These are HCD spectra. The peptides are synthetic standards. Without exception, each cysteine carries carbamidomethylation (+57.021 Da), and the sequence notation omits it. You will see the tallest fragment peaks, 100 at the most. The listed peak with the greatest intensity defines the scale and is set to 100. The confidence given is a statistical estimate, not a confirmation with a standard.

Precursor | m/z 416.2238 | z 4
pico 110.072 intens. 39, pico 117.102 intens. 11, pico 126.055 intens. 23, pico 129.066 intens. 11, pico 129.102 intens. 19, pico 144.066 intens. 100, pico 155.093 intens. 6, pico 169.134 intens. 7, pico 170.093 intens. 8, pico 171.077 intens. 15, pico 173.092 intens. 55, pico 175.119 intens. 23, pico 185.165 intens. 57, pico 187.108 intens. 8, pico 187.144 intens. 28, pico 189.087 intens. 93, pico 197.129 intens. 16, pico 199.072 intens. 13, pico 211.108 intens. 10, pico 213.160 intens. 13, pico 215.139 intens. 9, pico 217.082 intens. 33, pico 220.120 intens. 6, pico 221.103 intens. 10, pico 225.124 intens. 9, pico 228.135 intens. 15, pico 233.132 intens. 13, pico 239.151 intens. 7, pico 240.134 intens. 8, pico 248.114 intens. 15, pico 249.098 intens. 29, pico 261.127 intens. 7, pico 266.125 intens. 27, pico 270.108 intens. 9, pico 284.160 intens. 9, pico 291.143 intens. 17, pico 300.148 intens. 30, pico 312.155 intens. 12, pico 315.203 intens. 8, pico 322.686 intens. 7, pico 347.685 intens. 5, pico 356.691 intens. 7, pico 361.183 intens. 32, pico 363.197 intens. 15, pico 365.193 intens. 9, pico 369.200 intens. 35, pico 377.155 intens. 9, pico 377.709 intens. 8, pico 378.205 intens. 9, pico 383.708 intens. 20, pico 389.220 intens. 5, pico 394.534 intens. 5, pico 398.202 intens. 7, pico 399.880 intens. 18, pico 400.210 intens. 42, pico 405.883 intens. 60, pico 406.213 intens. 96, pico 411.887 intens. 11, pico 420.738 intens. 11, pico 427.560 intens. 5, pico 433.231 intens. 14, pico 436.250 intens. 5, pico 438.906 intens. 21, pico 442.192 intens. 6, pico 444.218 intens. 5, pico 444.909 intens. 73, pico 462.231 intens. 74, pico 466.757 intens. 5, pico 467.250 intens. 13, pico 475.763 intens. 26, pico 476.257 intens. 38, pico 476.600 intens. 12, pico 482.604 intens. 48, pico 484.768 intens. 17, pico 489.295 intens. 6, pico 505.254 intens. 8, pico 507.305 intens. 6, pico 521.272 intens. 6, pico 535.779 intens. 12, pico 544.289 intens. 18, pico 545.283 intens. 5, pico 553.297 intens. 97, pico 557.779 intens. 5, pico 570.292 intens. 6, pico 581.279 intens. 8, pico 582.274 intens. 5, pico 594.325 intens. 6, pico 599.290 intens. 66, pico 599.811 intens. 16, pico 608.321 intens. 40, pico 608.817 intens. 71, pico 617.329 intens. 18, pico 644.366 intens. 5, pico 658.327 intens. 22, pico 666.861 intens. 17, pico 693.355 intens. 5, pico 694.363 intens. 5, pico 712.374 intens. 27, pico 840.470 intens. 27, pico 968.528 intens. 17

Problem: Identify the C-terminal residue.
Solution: The residue is arginine (R).

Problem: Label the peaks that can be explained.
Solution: 175.119 y1 | 361.183 y3 | 462.231 y4 | 599.290 y5 | 300.148 y5(2+) | 712.374 y6 | 356.691 y6(2+) | 840.470 y7 | 420.738 y7(2+) | 968.528 y8 | 484.768 y8(2+) | 553.297 y9(2+) | 369.200 y9(3+) | 617.329 y10(2+) | 411.887 y10(3+) | 666.861 y11(2+) | 444.909 y11(3+) | 482.604 y12(3+) | 217.082 b2 | 444.218 y4-18 | 581.279 y5-18 | 291.143 y5-18(2+) | 476.257 y8-17(2+) | 544.289 y9-18(2+) | 608.321 y10-18(2+) | 608.817 y10-17(2+) | 199.072 b2-18 | 312.155 b3-18 | 466.757 b8-18(2+) | 189.087 a2 | 185.165 internal LV-28 | 187.144 internal TL-28 | 197.129 internal TL-18 | 213.160 internal LV | 215.139 internal TL | 228.135 internal VQ | 266.125 internal QH | 365.193 internal VQH | 507.305 internal HQKI | 110.072 imm. H

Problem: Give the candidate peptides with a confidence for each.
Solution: DTLVQHQKIHTGER
Probability correct: 0.99

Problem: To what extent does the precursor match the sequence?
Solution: Computed m/z 416.2234, giving +0.9 ppm error.

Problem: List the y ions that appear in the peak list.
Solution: y1, y3, y4, y5, y6, y7, y8, y9, y10, y11 and y12.